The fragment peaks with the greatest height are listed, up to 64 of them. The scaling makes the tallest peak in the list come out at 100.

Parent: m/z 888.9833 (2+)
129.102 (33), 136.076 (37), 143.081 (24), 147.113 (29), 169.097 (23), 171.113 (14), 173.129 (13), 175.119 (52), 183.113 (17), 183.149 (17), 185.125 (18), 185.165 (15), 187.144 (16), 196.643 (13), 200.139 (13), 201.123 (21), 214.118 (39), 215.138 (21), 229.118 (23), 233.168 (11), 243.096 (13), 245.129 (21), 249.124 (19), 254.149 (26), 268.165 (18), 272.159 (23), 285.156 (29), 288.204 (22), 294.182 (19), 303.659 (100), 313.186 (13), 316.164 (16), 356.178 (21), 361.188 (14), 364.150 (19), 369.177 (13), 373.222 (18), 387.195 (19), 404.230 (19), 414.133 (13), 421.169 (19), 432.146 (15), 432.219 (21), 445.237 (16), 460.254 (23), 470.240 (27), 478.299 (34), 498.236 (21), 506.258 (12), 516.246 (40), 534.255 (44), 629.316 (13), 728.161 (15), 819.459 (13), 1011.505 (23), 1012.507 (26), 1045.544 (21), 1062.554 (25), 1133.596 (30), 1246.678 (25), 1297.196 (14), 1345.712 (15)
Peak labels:
147.113,y(1)
294.182,y(2)
478.299,y(4)
819.459,y(7)
1062.554,y(9)
1133.596,y(10)
1246.678,y(11)
143.081,b(2)
214.118,b(3)
285.156,b(4)
432.219,b(5)
129.102,y(1)-H2O
1045.544,y(9)-NH3
404.230,a(5)
361.188,internal-AAAF
Rank 1: AAAAFVLANENNIALFK
Confidence in the match: 99%
Competing matches: none
Mods: none
Monoisotopic mass: 1775.9570 Da
Precursor error: -2.8 ppm
Explained intensity: 27%
Backbone bonds with an ion: 11 of 16
Protein match: Ran-binding protein 6 (RANBP6, O60518)
Organism: Homo sapiens
Measured neutral mass: 1775.952 Da
Residues the ladder does not order: N9-E10, N11-I13, A14-L15

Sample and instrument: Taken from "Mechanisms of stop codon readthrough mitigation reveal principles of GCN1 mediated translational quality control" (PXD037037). Species in the dataset: Caenorhabditis elegans and Homo sapiens. The sample was digested using trypsin. MS instrument: Q Exactive HF | fragmentation: HCD.